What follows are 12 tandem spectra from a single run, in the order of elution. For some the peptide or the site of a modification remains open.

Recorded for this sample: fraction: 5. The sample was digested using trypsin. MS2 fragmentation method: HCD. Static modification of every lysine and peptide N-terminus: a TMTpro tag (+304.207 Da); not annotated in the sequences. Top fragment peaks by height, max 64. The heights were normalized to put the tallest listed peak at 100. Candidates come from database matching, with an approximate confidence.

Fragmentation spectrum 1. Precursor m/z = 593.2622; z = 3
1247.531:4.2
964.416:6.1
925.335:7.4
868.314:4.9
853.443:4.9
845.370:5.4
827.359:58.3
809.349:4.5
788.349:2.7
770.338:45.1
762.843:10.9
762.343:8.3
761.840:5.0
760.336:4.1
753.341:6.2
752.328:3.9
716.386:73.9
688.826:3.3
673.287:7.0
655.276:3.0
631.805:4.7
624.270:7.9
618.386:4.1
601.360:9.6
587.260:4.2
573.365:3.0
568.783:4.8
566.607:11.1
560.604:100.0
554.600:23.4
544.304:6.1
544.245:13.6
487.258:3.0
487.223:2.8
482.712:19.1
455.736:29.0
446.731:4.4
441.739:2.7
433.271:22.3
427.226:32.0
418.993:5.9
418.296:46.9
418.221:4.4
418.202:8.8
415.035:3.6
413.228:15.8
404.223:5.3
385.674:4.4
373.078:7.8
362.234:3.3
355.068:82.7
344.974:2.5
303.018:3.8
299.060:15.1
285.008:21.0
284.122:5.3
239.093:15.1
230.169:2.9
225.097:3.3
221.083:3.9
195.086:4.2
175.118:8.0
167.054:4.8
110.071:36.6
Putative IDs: {"GAPADHGPEGS(+79.97)GGER": "99%"}
Error: -5.9 ppm | Bond coverage: 9 of 14 | Neutral mass: 1776.765 Da
Identified fragments:
imm(H): 110.071
y1: 175.118
internal HG: 195.086
internal PAD: 284.122
b1: 362.234
y8-H3PO4^2+: 385.674
y4: 418.202
b6-H2O^2+: 418.221
b6^2+: 427.226
b2: 433.271
b7-H2O^2+: 446.731
b7^2+: 455.736
y10-H3PO4^2+: 482.712
y5-H3PO4: 487.223
y6-H3PO4: 544.245
precursor-H3PO4^3+: 560.604
b9^2+: 568.783
a4: 573.365
precursor-H2O^3+: 587.260
b4: 601.360
y13-H3PO4^2+: 624.270
b11-H3PO4^2+: 631.805
y7-H3PO4: 673.287
b13-H3PO4^2+: 688.826
b5: 716.386
b14-H3PO4^2+: 753.341
y8-H3PO4: 770.338
y9-H3PO4: 827.359
b6: 853.443
y8: 868.314
y9: 925.335
y10-H3PO4: 964.416
y13-H3PO4: 1247.531

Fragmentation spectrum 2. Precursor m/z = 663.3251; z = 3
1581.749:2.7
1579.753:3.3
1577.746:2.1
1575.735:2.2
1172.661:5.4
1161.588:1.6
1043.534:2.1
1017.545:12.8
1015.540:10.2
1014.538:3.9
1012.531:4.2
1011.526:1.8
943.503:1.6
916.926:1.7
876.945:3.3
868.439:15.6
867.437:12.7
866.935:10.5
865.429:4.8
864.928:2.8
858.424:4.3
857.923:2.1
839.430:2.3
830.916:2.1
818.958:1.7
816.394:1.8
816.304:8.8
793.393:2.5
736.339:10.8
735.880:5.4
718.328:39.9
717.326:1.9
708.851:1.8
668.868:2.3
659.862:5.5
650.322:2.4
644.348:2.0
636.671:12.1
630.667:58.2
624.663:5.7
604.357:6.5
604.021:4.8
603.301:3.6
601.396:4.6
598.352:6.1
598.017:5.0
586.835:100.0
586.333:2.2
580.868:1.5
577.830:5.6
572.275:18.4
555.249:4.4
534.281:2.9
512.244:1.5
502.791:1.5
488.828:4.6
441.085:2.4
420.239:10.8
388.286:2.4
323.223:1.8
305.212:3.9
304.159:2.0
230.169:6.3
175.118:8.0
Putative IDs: {"DNS(+79.97)DPAKPGNER": "99%"}
Error: -6.2 ppm | Bond coverage: 8 of 11 | Neutral mass: 1986.953 Da
Identified fragments:
y1: 175.118
y2: 304.159
whole tag: 305.212
b1: 420.239
y6^2+: 502.791
b2: 534.281
y5-NH3: 555.249
y5: 572.275
y8-H2O^2+: 577.830
y8^2+: 586.835
internal PAK: 601.396
b3-H3PO4: 603.301
precursor-H3PO4^3+: 630.667
y9^2+: 644.348
b7-H3PO4^2+: 659.862
b7^2+: 708.851
b4-H3PO4: 718.328
y11-H3PO4^2+: 735.880
b4: 816.304
y8: 1172.661

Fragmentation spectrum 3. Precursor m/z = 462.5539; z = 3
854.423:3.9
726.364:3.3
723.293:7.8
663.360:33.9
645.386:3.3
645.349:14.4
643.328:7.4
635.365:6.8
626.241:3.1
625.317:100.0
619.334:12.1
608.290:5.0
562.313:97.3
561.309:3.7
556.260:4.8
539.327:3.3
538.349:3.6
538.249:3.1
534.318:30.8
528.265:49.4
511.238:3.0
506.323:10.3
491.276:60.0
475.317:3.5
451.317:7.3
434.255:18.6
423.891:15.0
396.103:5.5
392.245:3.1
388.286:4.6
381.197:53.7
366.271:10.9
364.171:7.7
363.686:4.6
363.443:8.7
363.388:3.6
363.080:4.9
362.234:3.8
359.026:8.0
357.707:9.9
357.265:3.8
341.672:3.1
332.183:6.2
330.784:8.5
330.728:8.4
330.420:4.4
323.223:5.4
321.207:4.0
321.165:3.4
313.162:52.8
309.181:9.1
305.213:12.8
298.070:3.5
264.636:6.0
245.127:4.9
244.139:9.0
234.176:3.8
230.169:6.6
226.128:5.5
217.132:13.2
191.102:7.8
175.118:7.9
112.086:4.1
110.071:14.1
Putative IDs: {"EGATPFHS(+79.97)R": "98%"}
Error: -4.5 ppm | Bond coverage: 6 of 8 | Neutral mass: 1384.640 Da
Identified fragments:
imm(H): 110.071
imm(R-NH3): 112.086
y1: 175.118
y3-H3PO4^2+: 191.102
internal PF-CO: 217.132
y2-H3PO4: 244.139
internal PF: 245.127
y4-H3PO4^2+: 264.636
whole tag: 305.213
y5-H3PO4^2+: 313.162
y6-H3PO4^2+: 363.686
y3-H3PO4: 381.197
b1: 434.255
b2: 491.276
y4-H3PO4: 528.265
a3: 534.318
b3: 562.313
y5-H3PO4: 625.317
y4: 626.241
a4: 635.365
b4-H2O: 645.349
b4: 663.360
y5: 723.293
y6-H3PO4: 726.364
y8-H3PO4: 854.423

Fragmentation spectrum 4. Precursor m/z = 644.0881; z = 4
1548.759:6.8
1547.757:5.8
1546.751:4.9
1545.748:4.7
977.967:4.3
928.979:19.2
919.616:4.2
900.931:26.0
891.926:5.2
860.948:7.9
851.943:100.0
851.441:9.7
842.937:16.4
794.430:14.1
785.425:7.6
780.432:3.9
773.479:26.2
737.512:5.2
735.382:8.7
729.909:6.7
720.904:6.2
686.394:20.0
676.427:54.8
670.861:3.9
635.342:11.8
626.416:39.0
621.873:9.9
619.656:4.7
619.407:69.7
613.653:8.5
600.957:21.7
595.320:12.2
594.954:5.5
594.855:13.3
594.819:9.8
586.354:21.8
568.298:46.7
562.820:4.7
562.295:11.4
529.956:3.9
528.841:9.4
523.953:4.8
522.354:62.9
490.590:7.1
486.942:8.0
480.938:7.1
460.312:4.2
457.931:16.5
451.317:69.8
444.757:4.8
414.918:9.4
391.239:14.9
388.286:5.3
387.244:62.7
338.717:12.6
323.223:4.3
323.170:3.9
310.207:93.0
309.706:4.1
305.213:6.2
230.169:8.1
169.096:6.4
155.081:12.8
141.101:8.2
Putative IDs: {"KLS(+79.97)HDAESEDPGPAK": "98%"}
Error: -4.8 ppm | Bond coverage: 10 of 14 | Neutral mass: 2572.323 Da
Identified fragments:
internal PA-CO: 141.101
internal PG: 155.081
internal PA: 169.096
whole tag: 305.213
y3^2+: 310.207
internal PGPA: 323.170
y4^2+: 338.717
y5^2+: 387.244
y6^2+: 444.757
y1: 451.317
b3-H3PO4^2+: 460.312
b7^3+: 490.590
y2: 522.354
b4-H3PO4^2+: 528.841
b5-H3PO4^2+: 586.354
b10^3+: 600.957
y3: 619.407
b6-H3PO4^2+: 621.873
b5^2+: 635.342
b6^2+: 670.861
y4: 676.427
b7-H3PO4^2+: 686.394
b8-H3PO4^2+: 729.909
b7^2+: 735.382
b1: 737.512
y5: 773.479
b9-H3PO4^2+: 794.430
b10-H3PO4^2+: 851.943
b10-H2O^2+: 891.926
b10^2+: 900.931
b3-H3PO4: 919.616
b12-H3PO4^2+: 928.979
b12^2+: 977.967

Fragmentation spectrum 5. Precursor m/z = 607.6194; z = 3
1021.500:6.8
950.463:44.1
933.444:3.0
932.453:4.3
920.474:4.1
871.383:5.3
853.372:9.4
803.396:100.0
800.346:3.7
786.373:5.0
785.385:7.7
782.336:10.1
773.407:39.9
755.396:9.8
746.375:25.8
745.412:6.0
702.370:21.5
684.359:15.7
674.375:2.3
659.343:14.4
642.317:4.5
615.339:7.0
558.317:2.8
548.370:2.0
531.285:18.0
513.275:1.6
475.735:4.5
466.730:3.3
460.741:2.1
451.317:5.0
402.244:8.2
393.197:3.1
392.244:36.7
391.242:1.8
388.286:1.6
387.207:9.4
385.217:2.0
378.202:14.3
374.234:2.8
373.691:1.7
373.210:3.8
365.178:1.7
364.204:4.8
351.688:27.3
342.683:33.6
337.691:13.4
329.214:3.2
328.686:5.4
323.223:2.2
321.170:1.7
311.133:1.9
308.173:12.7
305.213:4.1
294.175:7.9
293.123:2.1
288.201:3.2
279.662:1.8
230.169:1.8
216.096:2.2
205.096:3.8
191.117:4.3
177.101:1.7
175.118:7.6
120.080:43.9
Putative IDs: {"SPS(+79.97)GSAFGSQENLR": "90%", "S(+79.97)PSGSAFGSQENLR": "10%"}
The fragments leave the site open.
Error: -3.4 ppm | Bond coverage: 10 of 13 | Neutral mass: 1819.836 Da
Identified fragments (first sequence):
imm(F): 120.080
y1: 175.118
internal FG-CO: 177.101
internal FG: 205.096
internal SQ: 216.096
y2: 288.201
whole tag: 305.213
y5-H2O^2+: 321.170
y6-NH3^2+: 365.178
y6^2+: 373.691
y3-NH3: 385.217
b1: 392.244
y7-H2O^2+: 393.197
y3: 402.244
y8-H2O^2+: 466.730
y8^2+: 475.735
y4-H2O: 513.275
y4: 531.285
b3-H3PO4: 558.317
b4-H3PO4: 615.339
y5-NH3: 642.317
y5: 659.343
b5-H3PO4: 702.370
y6: 746.375
b6-H3PO4: 773.407
b5-H2O: 782.336
y7-H2O: 785.385
y7-NH3: 786.373
b5: 800.346
y7: 803.396
b6-H2O: 853.372
b6: 871.383
b7-H3PO4: 920.474
y8-H2O: 932.453
y8-NH3: 933.444
y8: 950.463
y9: 1021.500

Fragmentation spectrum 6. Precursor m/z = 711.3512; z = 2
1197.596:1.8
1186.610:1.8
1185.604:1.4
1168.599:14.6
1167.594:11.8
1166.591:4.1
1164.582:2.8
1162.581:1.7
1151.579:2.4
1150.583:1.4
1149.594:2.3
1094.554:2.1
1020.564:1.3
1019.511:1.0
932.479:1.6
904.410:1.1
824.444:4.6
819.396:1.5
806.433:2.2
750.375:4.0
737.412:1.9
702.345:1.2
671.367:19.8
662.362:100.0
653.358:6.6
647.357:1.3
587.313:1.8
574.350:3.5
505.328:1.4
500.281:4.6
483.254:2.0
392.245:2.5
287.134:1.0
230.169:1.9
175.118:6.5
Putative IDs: {"SLS(+79.97)YSPVER": "99%"}
Error: -3.2 ppm | Bond coverage: 6 of 8 | Neutral mass: 1420.688 Da
Identified fragments:
y1: 175.118
y2-NH3: 287.134
b1: 392.245
y4-NH3: 483.254
y4: 500.281
b2: 505.328
b3-H3PO4: 574.350
y5: 587.313
precursor-H3PO4^2+: 662.362
precursor-H2O^2+: 702.345
b4-H3PO4: 737.412
y6: 750.375
y7-H3PO4: 819.396
b5-H3PO4: 824.444
b5-H2O: 904.410
y8-H3PO4: 932.479
b7-H3PO4: 1020.564

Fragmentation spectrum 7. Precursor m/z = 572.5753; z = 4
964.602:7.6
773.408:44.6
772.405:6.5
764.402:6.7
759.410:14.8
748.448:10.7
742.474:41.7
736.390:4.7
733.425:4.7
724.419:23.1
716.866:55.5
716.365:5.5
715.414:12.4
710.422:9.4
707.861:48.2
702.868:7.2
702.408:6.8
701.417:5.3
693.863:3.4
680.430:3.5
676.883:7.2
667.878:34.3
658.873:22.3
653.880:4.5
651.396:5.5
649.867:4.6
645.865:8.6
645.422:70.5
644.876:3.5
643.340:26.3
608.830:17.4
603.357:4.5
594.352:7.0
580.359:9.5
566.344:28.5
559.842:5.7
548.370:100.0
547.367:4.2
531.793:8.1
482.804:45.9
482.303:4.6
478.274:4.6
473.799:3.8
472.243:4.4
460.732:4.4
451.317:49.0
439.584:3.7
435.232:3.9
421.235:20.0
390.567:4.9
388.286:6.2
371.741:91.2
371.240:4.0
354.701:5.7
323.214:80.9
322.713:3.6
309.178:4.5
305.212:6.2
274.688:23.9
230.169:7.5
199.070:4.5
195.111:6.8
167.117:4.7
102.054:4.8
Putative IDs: {"KGTS(+79.97)PGSELPPPK": "80%", "KGT(+79.97)SPGSELPPPK": "15%"}
The fragments leave the site open.
Neutral mass: 2286.272 Da
Identified fragments (first sequence):
imm(E): 102.054
internal PP-CO: 167.117
internal PP: 195.111
y2^2+: 274.688
whole tag: 305.212
y3^2+: 323.214
y4^2+: 371.741
y1: 451.317
b4-H3PO4^2+: 482.804
b4^2+: 531.793
y2: 548.370
b6-H3PO4^2+: 559.842
b7-H3PO4^2+: 603.357
b6^2+: 608.830
b7-H2O^2+: 643.340
y3: 645.422
b8-H3PO4^2+: 667.878
b8-H2O^2+: 707.861
b8^2+: 716.866
b9-H3PO4^2+: 724.419
y4: 742.474
b9-H2O^2+: 764.402
b9^2+: 773.408
b4-H3PO4: 964.602

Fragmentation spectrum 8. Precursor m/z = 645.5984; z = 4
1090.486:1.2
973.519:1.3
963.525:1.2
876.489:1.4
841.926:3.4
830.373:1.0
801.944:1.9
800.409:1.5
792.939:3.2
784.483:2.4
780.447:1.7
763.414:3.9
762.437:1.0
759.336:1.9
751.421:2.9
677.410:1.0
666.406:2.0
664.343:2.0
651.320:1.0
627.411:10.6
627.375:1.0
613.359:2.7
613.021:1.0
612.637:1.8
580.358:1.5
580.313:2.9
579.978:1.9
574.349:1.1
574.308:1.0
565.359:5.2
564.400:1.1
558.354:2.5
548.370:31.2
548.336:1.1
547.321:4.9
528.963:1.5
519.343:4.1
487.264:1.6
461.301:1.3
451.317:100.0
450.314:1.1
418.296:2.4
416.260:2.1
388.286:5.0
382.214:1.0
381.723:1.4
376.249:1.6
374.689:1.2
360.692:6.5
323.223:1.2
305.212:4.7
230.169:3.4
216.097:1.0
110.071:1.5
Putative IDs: {"LTPVS(+79.97)PVQHQGATVNTNK": "85%"}
Error: -4.7 ppm | Bond coverage: 7 of 17 | Neutral mass: 2578.364 Da
Identified fragments:
imm(H): 110.071
internal NT: 216.097
whole tag: 305.212
y4-H2O^2+: 381.723
y4-NH3^2+: 382.214
b1: 418.296
y1: 451.317
b2: 519.343
y2-NH3: 548.336
y2: 565.359
y3: 666.406
b12-H3PO4^2+: 751.421
y4-H2O: 762.437
y4: 780.447
b5-H3PO4: 784.483
b12^2+: 800.409
b13-H3PO4^2+: 801.944
b13-H2O^2+: 841.926

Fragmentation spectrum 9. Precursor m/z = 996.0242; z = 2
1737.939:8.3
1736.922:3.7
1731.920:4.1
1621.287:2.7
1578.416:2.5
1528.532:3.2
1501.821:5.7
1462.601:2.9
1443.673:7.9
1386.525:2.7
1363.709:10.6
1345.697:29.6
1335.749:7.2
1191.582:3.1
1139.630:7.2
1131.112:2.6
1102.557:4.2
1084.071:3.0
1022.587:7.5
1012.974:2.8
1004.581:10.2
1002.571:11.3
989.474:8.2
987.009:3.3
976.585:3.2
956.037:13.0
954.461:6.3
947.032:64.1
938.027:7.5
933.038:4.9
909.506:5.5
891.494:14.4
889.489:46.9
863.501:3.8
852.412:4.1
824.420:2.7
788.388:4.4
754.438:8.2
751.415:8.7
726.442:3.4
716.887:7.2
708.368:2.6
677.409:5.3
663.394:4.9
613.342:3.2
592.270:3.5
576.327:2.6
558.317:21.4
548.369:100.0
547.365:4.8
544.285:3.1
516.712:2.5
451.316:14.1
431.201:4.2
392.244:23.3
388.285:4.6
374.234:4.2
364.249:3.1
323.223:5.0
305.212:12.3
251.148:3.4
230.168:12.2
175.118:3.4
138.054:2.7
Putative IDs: {"SPS(+79.97)PVHLPEDPK": "98%"}
Error: -4.2 ppm | Bond coverage: 8 of 11 | Neutral mass: 1990.034 Da
Identified fragments:
internal HL: 251.148
whole tag: 305.212
a1: 364.249
b1: 392.244
y1: 451.316
y2: 548.369
b3-H3PO4: 558.317
y3: 663.394
y11-H3PO4^2+: 751.415
b5-H3PO4: 754.438
a5: 824.420
b5: 852.412
y5: 889.489
b6-H3PO4: 891.494
precursor-H3PO4^2+: 947.032
precursor-H2O^2+: 987.009
b6: 989.474
y6: 1002.571
b7-H3PO4: 1004.581
b7: 1102.557
y7: 1139.630
y9: 1335.749
b10-H3PO4: 1345.697
b10: 1443.673
y11-H3PO4: 1501.821

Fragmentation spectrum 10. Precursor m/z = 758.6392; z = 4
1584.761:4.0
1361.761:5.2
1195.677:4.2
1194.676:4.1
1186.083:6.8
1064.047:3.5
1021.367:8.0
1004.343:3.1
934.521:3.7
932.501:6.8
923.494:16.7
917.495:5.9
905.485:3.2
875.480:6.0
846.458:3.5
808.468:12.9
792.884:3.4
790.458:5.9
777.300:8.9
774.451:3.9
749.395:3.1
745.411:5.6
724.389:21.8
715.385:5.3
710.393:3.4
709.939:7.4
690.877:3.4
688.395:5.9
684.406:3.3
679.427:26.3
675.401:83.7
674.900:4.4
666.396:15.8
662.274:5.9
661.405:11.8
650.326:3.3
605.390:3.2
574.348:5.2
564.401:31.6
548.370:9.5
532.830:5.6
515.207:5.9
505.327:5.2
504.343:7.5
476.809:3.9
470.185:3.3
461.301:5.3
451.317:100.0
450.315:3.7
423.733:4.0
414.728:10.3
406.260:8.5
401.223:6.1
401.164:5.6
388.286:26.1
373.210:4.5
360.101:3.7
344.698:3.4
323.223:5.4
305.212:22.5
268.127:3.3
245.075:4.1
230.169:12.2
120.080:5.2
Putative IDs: {"TVS(+79.97)NGTAKPTSDNFDEDLK": "98%"}
Error: -3.0 ppm | Bond coverage: 9 of 18 | Neutral mass: 3030.528 Da
Identified fragments:
imm(F): 120.080
internal DE: 245.075
whole tag: 305.212
internal DED: 360.101
internal PTSD: 401.164
b1: 406.260
y1: 451.317
internal AK: 504.343
b2: 505.327
internal PTSDN: 515.207
y2: 564.401
b3-H3PO4: 574.348
internal TAK: 605.390
internal PTSDNF: 662.274
b8-H3PO4^2+: 675.401
y3: 679.427
b4-H3PO4: 688.395
b8-H2O^2+: 715.385
b8^2+: 724.389
b5-H3PO4: 745.411
y15^3+: 749.395
b10-H3PO4^2+: 774.451
y4-H2O: 790.458
y11^2+: 792.884
y4: 808.468
b6-H3PO4: 846.458
b12-H3PO4^2+: 875.480
y5-H2O: 905.485
b7-H3PO4: 917.495
y5: 923.494
b13-H3PO4^2+: 932.501
y11: 1584.761

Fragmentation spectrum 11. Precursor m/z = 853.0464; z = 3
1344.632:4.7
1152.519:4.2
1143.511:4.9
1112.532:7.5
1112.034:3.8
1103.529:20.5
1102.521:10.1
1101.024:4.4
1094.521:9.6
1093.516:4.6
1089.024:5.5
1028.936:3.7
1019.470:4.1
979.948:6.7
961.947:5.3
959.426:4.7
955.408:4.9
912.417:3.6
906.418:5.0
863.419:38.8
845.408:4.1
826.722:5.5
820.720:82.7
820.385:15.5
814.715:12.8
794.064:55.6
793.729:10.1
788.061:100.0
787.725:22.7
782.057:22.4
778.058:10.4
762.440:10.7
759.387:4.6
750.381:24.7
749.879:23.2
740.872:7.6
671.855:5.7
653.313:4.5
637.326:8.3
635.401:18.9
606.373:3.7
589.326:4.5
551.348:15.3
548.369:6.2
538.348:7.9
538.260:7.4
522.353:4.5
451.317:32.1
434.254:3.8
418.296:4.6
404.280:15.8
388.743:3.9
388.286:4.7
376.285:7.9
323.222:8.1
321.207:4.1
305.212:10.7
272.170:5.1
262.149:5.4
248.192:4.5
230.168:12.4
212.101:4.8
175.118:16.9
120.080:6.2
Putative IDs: {"VFPNPES(+79.97)ERSS(+79.97)PEVSFER": "80%", "VFPNPES(+79.97)ERS(+79.97)SPEVSFER": "10%"}
The fragments leave the site open.
Neutral mass: 2556.117 Da
Identified fragments (first sequence):
imm(F): 120.080
y1: 175.118
whole tag: 305.212
a1: 376.285
b1: 404.280
y4: 538.260
b2: 551.348
y5: 637.326
b9-H3PO4^2+: 671.855
b4: 762.440
precursor-H3PO4^3+: 820.385
y7-H2O: 845.408
y7: 863.419
y9-H3PO4: 1019.470

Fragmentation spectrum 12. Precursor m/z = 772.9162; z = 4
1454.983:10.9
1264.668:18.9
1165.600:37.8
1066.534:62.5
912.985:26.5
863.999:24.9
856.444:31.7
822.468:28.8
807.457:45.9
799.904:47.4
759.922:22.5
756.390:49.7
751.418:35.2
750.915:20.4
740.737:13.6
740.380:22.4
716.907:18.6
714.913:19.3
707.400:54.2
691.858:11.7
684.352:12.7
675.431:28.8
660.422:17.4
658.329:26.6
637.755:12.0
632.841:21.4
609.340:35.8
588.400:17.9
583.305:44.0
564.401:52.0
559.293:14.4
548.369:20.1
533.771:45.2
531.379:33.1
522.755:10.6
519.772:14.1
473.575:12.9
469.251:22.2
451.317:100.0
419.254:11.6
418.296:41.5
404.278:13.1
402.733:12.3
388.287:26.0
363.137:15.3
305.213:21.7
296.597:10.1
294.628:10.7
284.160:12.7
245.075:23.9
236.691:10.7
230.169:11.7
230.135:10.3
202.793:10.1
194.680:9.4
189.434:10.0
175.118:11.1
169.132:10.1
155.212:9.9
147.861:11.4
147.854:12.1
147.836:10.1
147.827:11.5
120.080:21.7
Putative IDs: {"LLGSM(+15.99)DEVVLLSPVPELRDSS(+79.97)K": "65%", "LLGSM(+15.99)DEVVLLSPVPELRDS(+79.97)SK": "30%"}
The fragments leave the site open.
Neutral mass: 3087.636 Da
Identified fragments (first sequence):
internal DE: 245.075
internal SPV: 284.160
whole tag: 305.213
b1: 418.296
y1: 451.317
b2: 531.379
b3: 588.400
y8-H3PO4^2+: 609.340
y8^2+: 658.329
b4: 675.431
y10-H3PO4^2+: 707.400
y11-H3PO4^2+: 750.915
y11-H3PO4^2+ M+1: 751.418
y10^2+: 756.390
y11^2+: 799.904
y12-H3PO4^2+: 807.457
b5: 822.468
y12^2+: 856.444
y13-H3PO4^2+: 863.999
y13^2+: 912.985
b7: 1066.534
b8: 1165.600
b9: 1264.668